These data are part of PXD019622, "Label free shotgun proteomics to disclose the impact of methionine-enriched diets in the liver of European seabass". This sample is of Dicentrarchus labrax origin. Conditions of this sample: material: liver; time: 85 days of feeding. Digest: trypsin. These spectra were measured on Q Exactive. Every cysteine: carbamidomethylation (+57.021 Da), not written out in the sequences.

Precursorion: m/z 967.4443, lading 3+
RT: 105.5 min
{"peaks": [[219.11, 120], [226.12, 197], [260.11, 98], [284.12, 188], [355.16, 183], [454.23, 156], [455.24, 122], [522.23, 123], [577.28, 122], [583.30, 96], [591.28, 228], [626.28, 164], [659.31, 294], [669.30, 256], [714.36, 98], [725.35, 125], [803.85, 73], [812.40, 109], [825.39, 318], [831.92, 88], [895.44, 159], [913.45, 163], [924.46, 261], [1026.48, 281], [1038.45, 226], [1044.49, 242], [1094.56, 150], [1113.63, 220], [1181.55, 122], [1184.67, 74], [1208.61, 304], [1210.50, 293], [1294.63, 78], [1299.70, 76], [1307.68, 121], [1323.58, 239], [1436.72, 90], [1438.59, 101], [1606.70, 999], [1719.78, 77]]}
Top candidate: AFVHQSAATMHLPADIGDYTDFYSSR - very strong, 99%
Mods: none | Calculated monoisotopic mass: 2899.3235 Da | Precursor error: -4.3 ppm | Protein match: Fumarylacetoacetase (fah, A0A8C4GL82) | Residues: 106-131 | Protein's organism: Dicentrarchus labrax | Order not fixed by the main ion series: A1-F2, V3-H4, S6-A8, P13-D15, G17-D18, Y19-D21, F22-R26
Peak annotations:
m/z 659.31: y5
m/z 1038.45: y8
m/z 1210.50: y10
m/z 1323.58: y11
m/z 1606.70: y14
m/z 803.85: y14^2
m/z 1719.78: y15
m/z 219.11: b2
m/z 455.24: b4
m/z 583.30: b5
m/z 812.40: b8
m/z 913.45: b9
m/z 1044.49: b10
m/z 1181.55: b11
m/z 591.28: b11^2
m/z 1294.63: b12
m/z 895.44: b9-H2O
m/z 1026.48: b10-H2O
m/z 284.12: internal-PAD
m/z 454.23: internal-PADIG